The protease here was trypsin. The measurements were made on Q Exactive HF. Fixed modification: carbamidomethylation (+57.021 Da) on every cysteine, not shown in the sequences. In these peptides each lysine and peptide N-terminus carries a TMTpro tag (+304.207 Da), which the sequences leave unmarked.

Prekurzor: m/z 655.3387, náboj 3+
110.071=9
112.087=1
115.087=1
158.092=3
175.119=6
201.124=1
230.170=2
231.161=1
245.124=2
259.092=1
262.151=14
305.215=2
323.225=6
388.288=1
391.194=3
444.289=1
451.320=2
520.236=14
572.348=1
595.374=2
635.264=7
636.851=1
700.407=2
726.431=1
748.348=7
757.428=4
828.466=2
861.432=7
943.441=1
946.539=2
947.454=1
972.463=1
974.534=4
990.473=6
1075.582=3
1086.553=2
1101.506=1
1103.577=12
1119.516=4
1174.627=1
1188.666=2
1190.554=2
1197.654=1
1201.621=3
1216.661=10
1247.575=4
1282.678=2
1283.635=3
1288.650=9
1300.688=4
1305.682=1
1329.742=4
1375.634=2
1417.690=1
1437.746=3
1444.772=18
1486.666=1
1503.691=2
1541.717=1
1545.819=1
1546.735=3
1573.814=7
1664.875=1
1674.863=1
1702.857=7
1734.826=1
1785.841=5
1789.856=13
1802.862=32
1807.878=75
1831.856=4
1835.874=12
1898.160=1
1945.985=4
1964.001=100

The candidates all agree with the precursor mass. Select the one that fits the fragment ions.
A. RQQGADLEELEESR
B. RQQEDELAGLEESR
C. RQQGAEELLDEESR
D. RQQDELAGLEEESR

The answer is C. Matched b and y ions stand at 14 for A, 12 for B, 21 for C and 12 for D.

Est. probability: 99%
Identified fragments: 1964.001 p, 1444.772 b10, 262.151 y2, 520.236 y4, 1103.577 b7, 1216.661 b8, 748.348 y6, 1573.814 b11, 861.432 y7, 635.264 y5, 1702.857 b12, 175.119 y1, 990.473 y8, 1247.575 y11, 757.428 b4-NH3, 1329.742 b9, 974.534 b6, 1119.516 y9, 391.194 y3, 158.092 y1-NH3, 1075.582 a7, 305.215 intact tag, 245.124 y2-NH3, 1190.554 y10, 1503.691 y13, 1375.634 y12, 700.407 b3-NH3, 1188.666 a8, 1086.553 b7-NH3, 828.466 b5-NH3, 946.539 a6, 972.463 y8-H2O, 572.348 b2-NH3, 1101.506 y9-H2O, 1674.863 a12, 112.087 immonium R-NH3, 1545.819 a11, 1486.666 y13-NH3, 231.161 b1^2